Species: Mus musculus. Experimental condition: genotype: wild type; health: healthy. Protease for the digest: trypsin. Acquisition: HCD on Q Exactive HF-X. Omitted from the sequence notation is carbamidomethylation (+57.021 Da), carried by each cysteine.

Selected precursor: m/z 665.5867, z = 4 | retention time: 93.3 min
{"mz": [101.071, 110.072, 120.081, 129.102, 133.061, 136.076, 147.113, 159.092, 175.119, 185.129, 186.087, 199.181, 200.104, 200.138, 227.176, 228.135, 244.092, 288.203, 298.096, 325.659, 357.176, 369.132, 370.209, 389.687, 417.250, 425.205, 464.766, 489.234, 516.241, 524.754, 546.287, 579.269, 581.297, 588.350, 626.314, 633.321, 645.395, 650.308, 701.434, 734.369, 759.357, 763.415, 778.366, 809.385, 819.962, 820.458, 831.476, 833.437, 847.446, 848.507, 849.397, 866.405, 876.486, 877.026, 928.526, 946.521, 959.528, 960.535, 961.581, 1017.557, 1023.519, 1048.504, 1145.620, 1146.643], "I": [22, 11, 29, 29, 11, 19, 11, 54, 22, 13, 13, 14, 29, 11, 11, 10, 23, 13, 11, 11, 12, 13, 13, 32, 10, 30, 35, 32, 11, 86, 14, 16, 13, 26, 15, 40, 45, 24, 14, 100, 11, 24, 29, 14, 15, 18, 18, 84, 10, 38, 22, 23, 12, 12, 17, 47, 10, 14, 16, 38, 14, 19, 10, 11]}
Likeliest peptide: DDKASYVAWGHSTVVDPWGQVLTK
Chance of being right: 0.60
Observed mass: 2658.318 Da
Assigned peaks: 159.092 is immonium W | 645.395 is y6 | 464.766 is y8(2+) | 129.102 is y1-H2O | 866.405 is b16(2+) | 101.071 is immonium Q | 136.076 is immonium Y | 831.476 is y7 | 928.526 is y8 | 147.113 is y1 | 110.072 is immonium H | 759.357 is b14(2+)
Probable second peptide in the scan: LAGQIFLGGSIVR (2+), giving 175.119 is y1 | 185.129 is b2 | 370.209 is b4 | 588.350 is y6 | 701.434 is y7 | 848.507 is y8 | 961.581 is y9